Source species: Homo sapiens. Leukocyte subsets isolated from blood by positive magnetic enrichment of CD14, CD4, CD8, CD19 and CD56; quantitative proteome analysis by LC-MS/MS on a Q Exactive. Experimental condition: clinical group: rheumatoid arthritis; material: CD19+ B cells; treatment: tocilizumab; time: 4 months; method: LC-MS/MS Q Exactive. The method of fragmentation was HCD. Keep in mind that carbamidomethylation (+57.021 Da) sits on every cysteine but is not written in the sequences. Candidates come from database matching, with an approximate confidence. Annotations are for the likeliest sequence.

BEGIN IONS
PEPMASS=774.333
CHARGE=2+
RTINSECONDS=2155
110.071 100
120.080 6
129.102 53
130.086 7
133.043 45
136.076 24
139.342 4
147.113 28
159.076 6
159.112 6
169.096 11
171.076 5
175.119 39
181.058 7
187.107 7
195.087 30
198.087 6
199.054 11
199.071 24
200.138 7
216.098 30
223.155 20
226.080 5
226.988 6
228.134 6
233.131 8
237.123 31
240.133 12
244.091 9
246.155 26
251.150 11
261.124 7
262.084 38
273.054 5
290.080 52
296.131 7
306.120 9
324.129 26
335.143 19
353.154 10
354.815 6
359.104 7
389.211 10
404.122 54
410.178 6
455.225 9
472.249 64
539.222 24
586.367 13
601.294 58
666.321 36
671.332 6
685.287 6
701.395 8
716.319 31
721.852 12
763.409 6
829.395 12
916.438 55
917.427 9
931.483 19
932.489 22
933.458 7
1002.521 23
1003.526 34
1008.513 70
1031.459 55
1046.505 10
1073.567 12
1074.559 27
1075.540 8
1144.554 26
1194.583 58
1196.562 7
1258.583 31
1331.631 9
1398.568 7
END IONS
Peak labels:
- y1, 175.119
- y2, 246.155
- y4, 472.249
- y5, 601.294
- y6, 716.319
- y7, 829.395
- y8, 916.438
- y9, 1031.459
- y10, 1144.554
- y11, 1258.583
- b2, 290.080
- b3, 404.122
- y4-NH3, 455.225
- a1, 133.043
- a2, 262.084
Sequences that fit:
- CENLDSLDEPEAR, probability 99%
Elemental formula: C61H98N18O27S
Calculated mass: 1546.6570 Da
Protein's organism: Homo sapiens
Neutral mass: 1546.651 Da